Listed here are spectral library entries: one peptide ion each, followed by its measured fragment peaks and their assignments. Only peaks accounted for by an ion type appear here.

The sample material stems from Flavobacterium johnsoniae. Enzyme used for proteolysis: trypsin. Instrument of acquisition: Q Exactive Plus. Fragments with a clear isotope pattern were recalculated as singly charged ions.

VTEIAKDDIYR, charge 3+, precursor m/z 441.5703
• 136.076  100 [immonium Y]
• 880.451  46 [y7]
• 173.129  29 [a2]
• 612.313  26 [y10++]
• 681.322  21 [y5]
• 201.124  18 [b2]
• 443.256  18 [b4]
• 1104.564  17 [y9-H2O]
• 175.119  16 [y1]
• 451.261  15 [y3]
• 102.056  14 [immonium E]
• 497.270  12 [y8++]
• 809.417  12 [y6]
• 561.791  11 [y9++]
• 432.219  11 [y7-NH3++]
• 183.112  10 [b2-H2O]
• 566.293  8 [y4]
• 993.529  7 [y8]
Probability: 99%